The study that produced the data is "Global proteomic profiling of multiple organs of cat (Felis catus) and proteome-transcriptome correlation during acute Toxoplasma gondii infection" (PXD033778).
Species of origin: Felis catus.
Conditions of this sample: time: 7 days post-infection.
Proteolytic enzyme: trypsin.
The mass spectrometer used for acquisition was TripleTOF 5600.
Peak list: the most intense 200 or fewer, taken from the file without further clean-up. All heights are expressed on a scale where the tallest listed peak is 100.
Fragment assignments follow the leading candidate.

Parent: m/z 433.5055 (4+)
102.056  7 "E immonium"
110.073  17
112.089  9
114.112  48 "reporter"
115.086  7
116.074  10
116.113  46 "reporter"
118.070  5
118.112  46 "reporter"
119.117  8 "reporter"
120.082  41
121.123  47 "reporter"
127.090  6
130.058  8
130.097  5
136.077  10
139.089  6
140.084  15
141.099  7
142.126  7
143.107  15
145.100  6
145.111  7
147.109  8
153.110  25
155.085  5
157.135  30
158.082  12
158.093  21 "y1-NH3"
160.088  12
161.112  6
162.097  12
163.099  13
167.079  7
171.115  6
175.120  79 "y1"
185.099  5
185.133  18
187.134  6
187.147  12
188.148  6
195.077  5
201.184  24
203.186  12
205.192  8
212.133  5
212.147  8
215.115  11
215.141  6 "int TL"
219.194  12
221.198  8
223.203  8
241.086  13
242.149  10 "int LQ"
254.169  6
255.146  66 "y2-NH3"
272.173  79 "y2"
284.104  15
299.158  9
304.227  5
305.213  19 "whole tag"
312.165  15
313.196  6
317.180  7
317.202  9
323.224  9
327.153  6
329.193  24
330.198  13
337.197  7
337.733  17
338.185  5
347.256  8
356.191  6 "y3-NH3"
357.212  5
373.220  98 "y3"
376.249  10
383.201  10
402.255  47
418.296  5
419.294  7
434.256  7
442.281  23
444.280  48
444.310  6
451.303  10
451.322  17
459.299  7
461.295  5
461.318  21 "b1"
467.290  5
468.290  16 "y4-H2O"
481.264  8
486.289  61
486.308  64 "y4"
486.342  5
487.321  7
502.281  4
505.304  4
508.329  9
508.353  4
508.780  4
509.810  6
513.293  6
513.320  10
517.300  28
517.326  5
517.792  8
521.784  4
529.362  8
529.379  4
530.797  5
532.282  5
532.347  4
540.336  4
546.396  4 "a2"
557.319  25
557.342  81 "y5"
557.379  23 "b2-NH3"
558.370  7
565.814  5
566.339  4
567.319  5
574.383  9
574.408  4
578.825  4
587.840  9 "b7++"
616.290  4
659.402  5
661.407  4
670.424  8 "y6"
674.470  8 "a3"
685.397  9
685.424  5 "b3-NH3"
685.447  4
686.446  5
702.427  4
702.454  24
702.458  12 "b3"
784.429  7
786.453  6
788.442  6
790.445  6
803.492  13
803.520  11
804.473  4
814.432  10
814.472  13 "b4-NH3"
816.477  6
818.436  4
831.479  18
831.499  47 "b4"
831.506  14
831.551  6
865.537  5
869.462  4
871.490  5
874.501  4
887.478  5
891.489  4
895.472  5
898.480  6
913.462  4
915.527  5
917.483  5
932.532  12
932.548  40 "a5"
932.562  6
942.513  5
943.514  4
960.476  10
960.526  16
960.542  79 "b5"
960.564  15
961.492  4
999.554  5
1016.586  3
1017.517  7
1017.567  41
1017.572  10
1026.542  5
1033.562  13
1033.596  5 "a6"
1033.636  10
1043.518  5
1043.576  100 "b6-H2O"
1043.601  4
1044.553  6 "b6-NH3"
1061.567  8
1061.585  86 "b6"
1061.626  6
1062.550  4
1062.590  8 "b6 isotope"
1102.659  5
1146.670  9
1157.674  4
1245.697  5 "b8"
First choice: (+304.21)-RLQEETLAITPR (very high)
PTMs: an iTRAQ 8-plex tag on the N-terminus
Molecular formula: C68[13C]7H131N22[15N]O23
Mass error: -3.7 ppm
Bond coverage: 10 of 11
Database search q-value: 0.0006
Protein's organism: Felis catus
Precursor neutral mass: 1729.993 Da
Residues whose order the peaks leave open: L2-Q3